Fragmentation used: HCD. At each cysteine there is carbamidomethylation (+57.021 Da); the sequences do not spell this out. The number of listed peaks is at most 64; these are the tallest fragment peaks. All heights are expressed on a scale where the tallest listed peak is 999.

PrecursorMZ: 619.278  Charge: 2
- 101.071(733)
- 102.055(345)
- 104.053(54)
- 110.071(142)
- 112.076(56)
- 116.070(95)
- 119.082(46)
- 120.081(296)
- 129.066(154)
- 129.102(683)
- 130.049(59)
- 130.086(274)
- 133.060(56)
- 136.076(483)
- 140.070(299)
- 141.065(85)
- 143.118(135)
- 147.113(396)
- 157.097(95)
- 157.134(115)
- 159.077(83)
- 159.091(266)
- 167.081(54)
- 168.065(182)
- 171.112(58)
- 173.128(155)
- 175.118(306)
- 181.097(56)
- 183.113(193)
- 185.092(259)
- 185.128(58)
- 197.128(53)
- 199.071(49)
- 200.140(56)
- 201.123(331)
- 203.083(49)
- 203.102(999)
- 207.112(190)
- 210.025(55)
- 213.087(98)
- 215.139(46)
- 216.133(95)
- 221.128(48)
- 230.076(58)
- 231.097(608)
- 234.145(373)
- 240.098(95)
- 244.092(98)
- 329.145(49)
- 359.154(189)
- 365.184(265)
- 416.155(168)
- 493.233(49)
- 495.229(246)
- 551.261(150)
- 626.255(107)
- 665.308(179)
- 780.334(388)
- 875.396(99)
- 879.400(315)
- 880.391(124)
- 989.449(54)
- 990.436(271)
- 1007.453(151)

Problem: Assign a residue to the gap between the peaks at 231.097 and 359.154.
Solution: A residue mass of 128.059, that of glutamine (Q), matches the observed gap of 128.057.

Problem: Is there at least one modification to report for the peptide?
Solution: No reportable modification.

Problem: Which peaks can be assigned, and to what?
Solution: 147.113: y1, 234.145: y2, 365.184: y3, 551.261: y4, 665.308: y5, 780.334: y6, 879.400: y7, 1007.453: y8, 231.097: b2, 359.154: b3, 129.102: y1-H2O, 130.086: y1-NH3, 216.133: y2-H2O, 989.449: y8-H2O, 990.436: y8-NH3, 495.229: y8-H2O^2, 213.087: b2-H2O, 203.102: a2, 230.076: int. DN, 329.145: int. VDN, 416.155: int. DNW, 101.071: imm. Q, 102.055: imm. E, 104.053: imm. M, 159.091: imm. W

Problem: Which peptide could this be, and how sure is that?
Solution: TEQVDNWMSK - near certain

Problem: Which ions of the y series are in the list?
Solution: y1, y2, y3, y4, y5, y6, y7 and y8.

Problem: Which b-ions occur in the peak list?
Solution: b2 and b3.